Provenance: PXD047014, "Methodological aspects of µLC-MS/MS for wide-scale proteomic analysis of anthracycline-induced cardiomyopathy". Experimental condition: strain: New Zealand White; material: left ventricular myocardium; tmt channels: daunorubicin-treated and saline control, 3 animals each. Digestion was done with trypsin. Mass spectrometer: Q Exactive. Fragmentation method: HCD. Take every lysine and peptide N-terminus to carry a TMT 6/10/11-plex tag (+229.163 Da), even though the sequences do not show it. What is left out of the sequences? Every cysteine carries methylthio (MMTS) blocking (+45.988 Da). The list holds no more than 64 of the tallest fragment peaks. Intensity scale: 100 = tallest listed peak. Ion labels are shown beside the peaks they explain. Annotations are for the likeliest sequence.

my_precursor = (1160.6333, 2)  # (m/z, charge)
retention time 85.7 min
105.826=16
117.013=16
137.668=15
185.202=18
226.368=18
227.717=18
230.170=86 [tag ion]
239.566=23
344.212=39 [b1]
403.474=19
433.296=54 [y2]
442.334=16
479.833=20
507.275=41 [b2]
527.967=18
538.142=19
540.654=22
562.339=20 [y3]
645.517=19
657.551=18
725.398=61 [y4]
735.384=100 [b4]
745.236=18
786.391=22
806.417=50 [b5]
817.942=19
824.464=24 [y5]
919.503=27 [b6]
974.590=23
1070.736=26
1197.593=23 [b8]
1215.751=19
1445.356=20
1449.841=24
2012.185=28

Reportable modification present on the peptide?
Nope.

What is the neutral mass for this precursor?
2319.252 Da, which is the difference m/z − 1.00728 multiplied by 2.

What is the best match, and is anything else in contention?
1. NYLDAIYDVTVVYEGK	99%

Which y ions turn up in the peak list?
y2, y3, y4 and y5.

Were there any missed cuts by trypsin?
None were missed.

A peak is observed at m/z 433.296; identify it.
The identity of the m/z 433.296 peak is y2: the last 2 residues (GK), charge 1+.